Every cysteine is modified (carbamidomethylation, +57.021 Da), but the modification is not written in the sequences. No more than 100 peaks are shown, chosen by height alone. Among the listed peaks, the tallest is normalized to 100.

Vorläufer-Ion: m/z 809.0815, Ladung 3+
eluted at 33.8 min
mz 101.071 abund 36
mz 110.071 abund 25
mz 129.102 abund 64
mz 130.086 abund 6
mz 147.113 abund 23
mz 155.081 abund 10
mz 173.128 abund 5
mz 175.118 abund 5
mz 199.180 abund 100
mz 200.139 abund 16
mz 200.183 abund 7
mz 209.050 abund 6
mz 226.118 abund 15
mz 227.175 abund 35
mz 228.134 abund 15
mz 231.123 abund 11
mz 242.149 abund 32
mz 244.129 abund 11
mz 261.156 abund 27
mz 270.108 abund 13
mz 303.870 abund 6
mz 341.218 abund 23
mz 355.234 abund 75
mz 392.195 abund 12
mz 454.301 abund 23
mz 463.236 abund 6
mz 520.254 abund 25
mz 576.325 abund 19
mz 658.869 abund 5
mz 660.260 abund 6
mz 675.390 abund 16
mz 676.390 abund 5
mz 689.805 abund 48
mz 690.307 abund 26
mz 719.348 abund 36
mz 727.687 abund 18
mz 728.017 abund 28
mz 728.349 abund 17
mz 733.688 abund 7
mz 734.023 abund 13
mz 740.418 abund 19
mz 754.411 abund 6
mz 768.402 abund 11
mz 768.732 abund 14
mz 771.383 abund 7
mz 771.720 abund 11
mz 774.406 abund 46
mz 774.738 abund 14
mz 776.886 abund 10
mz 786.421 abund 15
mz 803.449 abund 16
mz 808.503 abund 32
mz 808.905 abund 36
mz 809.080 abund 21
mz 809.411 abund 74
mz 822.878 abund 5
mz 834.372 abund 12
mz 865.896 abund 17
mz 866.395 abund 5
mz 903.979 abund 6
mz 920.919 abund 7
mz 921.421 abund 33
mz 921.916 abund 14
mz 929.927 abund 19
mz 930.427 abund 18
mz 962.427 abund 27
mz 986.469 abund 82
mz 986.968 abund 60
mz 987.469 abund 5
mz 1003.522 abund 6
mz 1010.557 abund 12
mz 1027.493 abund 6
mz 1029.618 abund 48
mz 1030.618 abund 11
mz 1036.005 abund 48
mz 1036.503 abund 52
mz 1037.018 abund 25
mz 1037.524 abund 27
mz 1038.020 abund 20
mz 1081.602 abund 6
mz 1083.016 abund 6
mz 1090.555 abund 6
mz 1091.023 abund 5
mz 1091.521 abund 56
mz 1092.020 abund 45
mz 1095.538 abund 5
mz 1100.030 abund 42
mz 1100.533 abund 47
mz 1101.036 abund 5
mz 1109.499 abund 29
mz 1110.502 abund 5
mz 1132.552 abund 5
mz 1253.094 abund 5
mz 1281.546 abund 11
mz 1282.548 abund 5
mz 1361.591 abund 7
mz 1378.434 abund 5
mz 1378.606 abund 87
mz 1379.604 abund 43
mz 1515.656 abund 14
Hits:
#1 IIQVLQSKHPGDFGADAQGAMNK [99%]
Modified residues: none | Elemental formula: C105H169N31O33S | Calculated mass: 2424.2220 Da | Matched intensity: 73% | Backbone bonds with an ion: 18 of 22 | Source protein: Myoglobin (MB, P02144) | Residues: 112-134 | Cleavage: one end was not made by the enzyme | Order not shown by the fragments: S7-K8, G11-D12, G14-A15, A17-Q18
Matched peaks: Imm-Q (101.071); Imm-H (110.071); y1-H2O (129.102); y1-NH3 (130.086); y1 (147.113); PG internal (155.081); a2 (199.180); QV-CO internal (200.139); a2 13C (200.183); b2 (227.175); QV internal (228.134); IQ internal (242.149); y2-NH3 (244.129); y2 (261.156); PGD internal (270.108); IQV internal (341.218); b3 (355.234); y3 (392.195); b4 (454.301); y4 (463.236); y5 (520.254); b12^2 (658.869); y14^2 (689.805); y14^2 13C (690.307); y7 (719.348); y21^3 (733.688); y21^3 13C (734.023); y22^3 (771.383); y22^3 13C (771.720); p^3 (809.080); y8 (834.372); y17^2 (865.896); y17^2 13C (866.395); y18-H2O^2 (920.919); y18-NH3^2 (921.421); y18-NH3^2 13C (921.916); y18^2 (929.927); y18^2 13C (930.427); y10 (962.427); y19^2 (986.469); y19^2 13C (986.968); y19^2 13C2 (987.469); y20-NH3^2 (1027.493); b9-H2O (1029.618); b9-H2O 13C (1030.618); y20^2 (1036.005); y20^2 13C (1036.503); y21-H2O^2 (1091.023); y21-NH3^2 (1091.521); y21-NH3^2 13C (1092.020); y21^2 (1100.030); y21^2 13C (1100.533); y21^2 13C2 (1101.036); y11 (1109.499); y11 13C (1110.502); y13 (1281.546); y13 13C (1282.548); y14-NH3 (1361.591); y14 (1378.606); y14 13C (1379.604); y15 (1515.656)

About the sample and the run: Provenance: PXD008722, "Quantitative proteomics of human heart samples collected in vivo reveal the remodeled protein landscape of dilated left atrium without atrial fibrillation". The sample analysed here came from Homo sapiens. Experimental condition: material: right atrium biopsy; clinical group: mitral valve regurgitation; fraction: 5. Enzyme used for proteolysis: trypsin. These are HCD spectra acquired on Q Exactive.